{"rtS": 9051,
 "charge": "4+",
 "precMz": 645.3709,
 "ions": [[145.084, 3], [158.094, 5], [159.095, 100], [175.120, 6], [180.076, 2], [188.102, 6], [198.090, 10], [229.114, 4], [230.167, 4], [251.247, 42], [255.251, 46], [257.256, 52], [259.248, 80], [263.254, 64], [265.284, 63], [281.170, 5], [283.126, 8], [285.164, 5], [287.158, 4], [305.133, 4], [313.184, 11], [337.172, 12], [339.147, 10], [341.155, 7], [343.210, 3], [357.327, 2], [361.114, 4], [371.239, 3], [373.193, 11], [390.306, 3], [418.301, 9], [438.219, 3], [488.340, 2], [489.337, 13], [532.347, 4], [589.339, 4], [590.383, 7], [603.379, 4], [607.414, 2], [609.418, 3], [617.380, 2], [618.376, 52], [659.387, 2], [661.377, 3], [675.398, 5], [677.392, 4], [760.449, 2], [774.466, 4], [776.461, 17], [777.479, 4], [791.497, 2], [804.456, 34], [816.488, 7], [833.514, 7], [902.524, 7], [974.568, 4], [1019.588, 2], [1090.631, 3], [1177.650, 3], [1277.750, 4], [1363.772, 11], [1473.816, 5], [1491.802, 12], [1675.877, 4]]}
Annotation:
mz,ion
618.376,b3
804.456,b4
776.461,a4
489.337,b2
1491.802,y10
313.184,int(AIQ)
1363.772,y9
418.301,b1
816.488,y4-NH3
590.383,a3
833.514,y4
175.120,y1
1473.816,y10-H2O
158.094,y1-NH3
589.339,y7++
974.568,b6
390.306,a1
1090.631,y6
1177.650,y7
1019.588,y5
607.414,y2
Possible peptides:
  [TMTpro]-LAEWVAIQSVSAWPEK[TMTpro]R (99%)
PTMs: a TMTpro tag on the N-terminus and a TMTpro tag on K16
Elemental formula: C107[13C]14H190N26[15N]4O31
Monoisotopic mass: 2577.4564 Da
Precursor error: -0.8 ppm
Intensity explained: 26%
Cleavages seen: 13 of 16
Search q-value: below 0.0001
Protein's organism: Cricetulus griseus
Observed mass: 2577.454 Da
Order not fixed by the main ion series: V5-A6, S9-V10, P14-E15

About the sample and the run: The sample was prepared from Cricetulus griseus. Sample details: run type: fraction series; strain: CHO-K1 GS; material: cells; extract: tryptic peptides, high pH reversed-phase fraction; fraction: fraction 4. Enzyme: trypsin. Run on timsTOF Pro.